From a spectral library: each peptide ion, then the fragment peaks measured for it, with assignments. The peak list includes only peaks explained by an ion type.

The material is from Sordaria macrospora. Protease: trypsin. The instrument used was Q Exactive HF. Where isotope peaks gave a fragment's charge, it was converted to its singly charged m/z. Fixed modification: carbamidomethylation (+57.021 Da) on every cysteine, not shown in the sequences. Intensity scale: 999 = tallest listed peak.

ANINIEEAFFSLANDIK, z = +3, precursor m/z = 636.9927
[147.113, 290] [y1]
[158.093, 188] [a2]
[169.061, 114] [b2-NH3]
[186.088, 564] [b2]
[260.197, 291] [y2]
[299.172, 124] [b3]
[301.115, 171] [AND internal]
[386.207, 107] [SLAN internal]
[413.211, 126] [b4]
[414.196, 132] [LAND internal]
[489.269, 173] [y4]
[560.302, 766] [y5]
[673.389, 430] [y6]
[760.420, 999] [y7]
[784.385, 153] [b7]
[838.398, 105] [b8-NH3]
[855.422, 257] [b8]
[907.489, 563] [y8]
[1054.553, 133] [y9]
Chance of being right: 0.99

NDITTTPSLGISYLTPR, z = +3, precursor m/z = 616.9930
[136.076, 330] [immonium Y]
[175.120, 216] [y1]
[202.081, 157] [a2]
[230.077, 276] [b2]
[255.145, 92] [y2-NH3]
[272.170, 106] [y2]
[286.139, 39] [TPS internal]
[315.165, 77] [a3]
[343.162, 202] [b3]
[355.199, 34] [PSLG internal]
[373.221, 188] [y3]
[444.207, 95] [b4]
[468.284, 42] [y4-H2O]
[486.304, 287] [y4]
[555.312, 26] [PSLGIS internal]
[628.294, 146] [b6-H2O]
[646.311, 38] [b6]
[649.369, 283] [y5]
[718.378, 74] [y6-H2O]
[736.399, 999] [y6]
[812.384, 29] [b8-H2O]
[849.478, 147] [y7]
[906.508, 320] [y8]
[1019.582, 77] [y9]
[1106.612, 42] [y10]
[1203.660, 92] [y11]
Chance of being right: 0.99

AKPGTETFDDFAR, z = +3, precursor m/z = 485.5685
[102.056, 37] [immonium E]
[120.081, 999] [immonium F]
[127.087, 33] [PG-CO internal]
[155.081, 105] [PG internal]
[157.109, 21] [y1-H2O]
[158.093, 38] [y1-NH3]
[159.077, 33] [GT internal]
[169.097, 24] [b4-NH3^2]
[175.119, 340] [y1]
[183.113, 29] [b2-NH3]
[200.139, 191] [b2]
[226.156, 21] [KP internal]
[228.134, 83] [b5^2]
[229.132, 74] [y2-NH3]
[238.119, 85] [PGT-H2O internal]
[246.156, 98] [y2]
[256.129, 99] [PGT internal]
[378.127, 26] [FDD internal]
[385.173, 195] [PGTE internal]
[393.224, 542] [y3]
[508.252, 511] [y4]
[566.289, 22] [b6-H2O]
[567.274, 69] [b6-NH3]
[584.304, 39] [b6]
[605.280, 39] [b11^2]
[623.280, 813] [y5]
[628.288, 30] [y11^2]
[667.335, 98] [b7-H2O]
[685.352, 69] [b7]
[770.346, 351] [y6]
[871.395, 129] [y7]
[1140.503, 28] [y10-H2O]
[1158.496, 87] [y10]
Chance of being right: 0.99

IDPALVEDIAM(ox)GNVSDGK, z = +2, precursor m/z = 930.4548
[129.102, 73] [y1-H2O]
[141.103, 190] [PA-CO internal]
[147.113, 55] [y1]
[169.097, 614] [PA internal]
[185.165, 134] [LV-CO internal]
[186.123, 62] [y2-H2O]
[201.123, 89] [a2]
[204.135, 205] [y2]
[213.087, 42] [DP internal]
[213.160, 161] [LV internal]
[229.118, 116] [b2]
[282.181, 847] [PAL internal]
[284.125, 427] [DPA internal]
[319.162, 135] [y3]
[326.171, 145] [b3]
[342.203, 49] [LVE internal]
[369.214, 137] [a4]
[381.249, 304] [PALV internal]
[397.209, 723] [b4]
[406.193, 432] [y4]
[457.228, 66] [LVED internal]
[482.298, 82] [a5]
[492.281, 19] [b5-H2O]
[505.264, 136] [y5]
[510.294, 705] [b5]
[609.361, 357] [b6]
[619.299, 75] [y6]
[625.320, 350] [PALVED internal]
[658.314, 32] [y7-H2O]
[676.327, 428] [y7]
[720.388, 18] [b7-H2O]
[738.403, 188] [b7]
[759.365, 177] [y15-NH3^2]
[807.400, 63] [y16-H2O^2]
[807.890, 37] [y16-NH3^2]
[823.362, 338] [y8]
[830.403, 260] [y9-CH4SO]
[853.426, 142] [b8]
[894.401, 619] [y9]
[943.484, 124] [y10-CH4SO]
[1007.483, 295] [y10]
[1058.512, 197] [y11-CH4SO]
[1104.492, 32] [y11-H2O]
[1122.509, 461] [y11]
[1187.553, 403] [y12-CH4SO]
[1233.538, 147] [y12-H2O]
[1251.553, 999] [y12]
[1286.623, 315] [y13-CH4SO]
[1332.612, 32] [y13-H2O]
[1350.621, 932] [y13]
[1399.713, 74] [y14-CH4SO]
[1463.708, 333] [y14]
[1567.796, 180] [y16-CH4SO]
[1631.795, 614] [y16]
Chance of being right: 0.99

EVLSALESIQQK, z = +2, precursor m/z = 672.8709
[101.071, 63] [immonium Q]
[102.056, 48] [a1]
[129.102, 230] [y1-H2O]
[130.087, 86] [y1-NH3]
[147.113, 137] [y1]
[157.133, 22] [AL-CO internal]
[159.076, 48] [SA internal]
[185.128, 23] [AL internal]
[185.165, 52] [VL-CO internal]
[201.124, 999] [a2]
[211.108, 145] [b2-H2O]
[213.160, 27] [VL internal]
[215.139, 59] [LE-CO internal]
[229.118, 646] [b2]
[242.149, 52] [IQ internal]
[243.134, 70] [LE internal]
[254.150, 107] [LSA-H2O internal]
[257.125, 64] [QQ internal]
[257.159, 78] [y2-H2O]
[258.144, 123] [y2-NH3]
[272.160, 94] [LSA internal]
[275.172, 102] [y2]
[324.192, 145] [b3-H2O]
[329.182, 23] [SIQ internal]
[330.164, 26] [LES internal]
[342.203, 93] [b3]
[385.218, 152] [y3-H2O]
[386.204, 203] [y3-NH3]
[401.203, 78] [SALE internal]
[403.230, 158] [y3]
[411.224, 96] [b4-H2O]
[429.232, 46] [b4]
[482.263, 88] [b5-H2O]
[516.318, 93] [y4]
[603.346, 419] [y5]
[714.378, 74] [y6-H2O]
[732.388, 485] [y6]
[828.441, 49] [y7-NH3]
[845.476, 493] [y7]
[916.511, 366] [y8]
[985.542, 27] [y9-H2O]
[986.527, 53] [y9-NH3]
[1003.541, 725] [y9]
[1116.629, 328] [y10]
Chance of being right: 0.99